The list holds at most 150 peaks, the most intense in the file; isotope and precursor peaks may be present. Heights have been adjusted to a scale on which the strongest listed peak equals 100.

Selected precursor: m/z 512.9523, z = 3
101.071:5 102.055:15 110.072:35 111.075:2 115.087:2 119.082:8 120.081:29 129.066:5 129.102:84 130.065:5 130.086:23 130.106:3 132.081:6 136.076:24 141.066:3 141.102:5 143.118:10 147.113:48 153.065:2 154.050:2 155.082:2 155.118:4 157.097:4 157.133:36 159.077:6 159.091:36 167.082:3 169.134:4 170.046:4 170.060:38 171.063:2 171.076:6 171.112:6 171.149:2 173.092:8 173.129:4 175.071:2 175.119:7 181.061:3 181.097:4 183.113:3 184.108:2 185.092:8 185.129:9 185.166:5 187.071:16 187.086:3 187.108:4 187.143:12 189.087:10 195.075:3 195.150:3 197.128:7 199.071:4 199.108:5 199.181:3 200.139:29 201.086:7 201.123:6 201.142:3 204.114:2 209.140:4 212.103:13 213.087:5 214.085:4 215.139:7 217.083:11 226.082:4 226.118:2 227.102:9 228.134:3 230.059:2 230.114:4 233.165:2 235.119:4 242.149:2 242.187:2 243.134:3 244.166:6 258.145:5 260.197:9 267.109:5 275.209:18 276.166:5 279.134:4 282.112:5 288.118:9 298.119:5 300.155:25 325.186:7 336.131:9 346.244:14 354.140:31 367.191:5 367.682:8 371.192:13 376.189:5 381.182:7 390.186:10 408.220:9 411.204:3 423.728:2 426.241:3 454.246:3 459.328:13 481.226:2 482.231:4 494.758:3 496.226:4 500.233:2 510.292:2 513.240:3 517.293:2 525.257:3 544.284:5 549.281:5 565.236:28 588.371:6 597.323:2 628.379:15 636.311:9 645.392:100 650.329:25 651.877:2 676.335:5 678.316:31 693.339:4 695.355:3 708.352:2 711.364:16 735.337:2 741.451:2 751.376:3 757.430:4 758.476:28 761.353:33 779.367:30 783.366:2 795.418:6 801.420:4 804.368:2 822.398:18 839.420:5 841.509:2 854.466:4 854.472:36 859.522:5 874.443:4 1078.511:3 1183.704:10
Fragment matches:
147.113 y1 +K
275.209 y2 +K
346.244 y3 +A
459.328 y4 +I
588.371 y5 +E
645.392 y6 +G
758.476 y7 +I
859.522 y8 +T
1183.704 y11 +PNL
217.083 b2 +SE
354.140 b3 +H
565.236 b5 +PN
678.316 b6 +L
779.367 b7 +T
390.186 b7++
1078.511 b10 +IGE
129.102 y1-H2O
130.086 y1-NH3
741.451 y7-NH3
841.509 y8-H2O
651.877 y12-H2O++
199.071 b2-H2O
336.131 b3-H2O
761.353 b7-H2O
381.182 b7-H2O++
874.443 b8-H2O
189.087 a2
650.329 a6
751.376 a7
300.155 int. IGE
325.186 int. PNL
371.192 int. GEIA
102.055 imm E
110.072 imm H
111.075 imm H M+1
130.106 y1-H2O M+1
Candidate: SEHPNLTIGEIAKK (99%)
Elemental formula: C67H113N19O22 | Mass error: +2.8 ppm | Cleavages seen: 11 of 13 | From protein: High mobility group protein B2 (hmgb2b, Q66IB6) | Residues: 117-130 | Protein's organism: Danio rerio | Observed mass: 1535.835 Da | Residues whose order the peaks leave open: S1-E2, P4-N5

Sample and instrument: Organism(s): Danio rerio. The sample: material: larval heads. The enzyme used for digestion was trypsin. Measured on Q Exactive. Processing: isotope clusters collapsed and converted to charge 1; other peaks left as measured.